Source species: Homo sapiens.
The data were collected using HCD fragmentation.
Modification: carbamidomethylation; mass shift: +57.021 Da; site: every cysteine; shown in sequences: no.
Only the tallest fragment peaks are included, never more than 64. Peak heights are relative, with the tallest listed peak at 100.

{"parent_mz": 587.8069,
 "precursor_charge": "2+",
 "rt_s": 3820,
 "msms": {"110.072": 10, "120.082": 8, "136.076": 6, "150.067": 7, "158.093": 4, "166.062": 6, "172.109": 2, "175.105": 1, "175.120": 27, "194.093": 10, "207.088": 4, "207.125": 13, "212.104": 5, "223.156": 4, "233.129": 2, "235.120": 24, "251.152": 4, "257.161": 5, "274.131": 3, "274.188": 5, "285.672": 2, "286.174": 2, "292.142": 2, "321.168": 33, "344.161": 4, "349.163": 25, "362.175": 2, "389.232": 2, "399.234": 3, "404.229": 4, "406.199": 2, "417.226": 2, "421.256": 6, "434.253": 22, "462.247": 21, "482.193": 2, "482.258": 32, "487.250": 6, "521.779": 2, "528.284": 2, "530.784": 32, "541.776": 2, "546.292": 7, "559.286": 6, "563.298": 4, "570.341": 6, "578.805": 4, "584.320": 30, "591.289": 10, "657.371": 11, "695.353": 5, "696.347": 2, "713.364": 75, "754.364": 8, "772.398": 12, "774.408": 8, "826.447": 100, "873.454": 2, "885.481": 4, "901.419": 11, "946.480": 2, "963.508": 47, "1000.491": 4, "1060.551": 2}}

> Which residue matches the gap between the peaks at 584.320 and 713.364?
Here the gap is 129.044, a match for glutamate (E) with its residue mass of 129.043.

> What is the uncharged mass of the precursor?
1173.599 Da, from (m/z − 1.00728) × 2.

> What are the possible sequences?
GGPHLEYFVR
Reliability: 99%

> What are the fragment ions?
110.072  H immonium
120.082  F immonium
136.076  Y immonium
158.093  y1-17
175.120  y1
194.093  b3-18
207.125  internal PH-28
212.104  b3
223.156  internal HL-28
235.120  internal PH
251.152  internal HL
257.161  y2-17
274.188  y2
292.142  internal GPH
321.168  a4
349.163  b4
404.229  y3-17
406.199  internal LEY
421.256  y3
434.253  a5
462.247  b5
482.258  y7(2+)
521.779  y8-18(2+)
530.784  y8(2+)
563.298  a6
578.805  prec-18(2+)
584.320  y4
591.289  b6
695.353  y5-18
713.364  y5
826.447  y6
901.419  b8
946.480  y7-17
963.508  y7
1000.491  b9
1060.551  y8

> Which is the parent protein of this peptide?
Tyrosine 3-monooxygenase (TH, P07101), residues 155 to 164.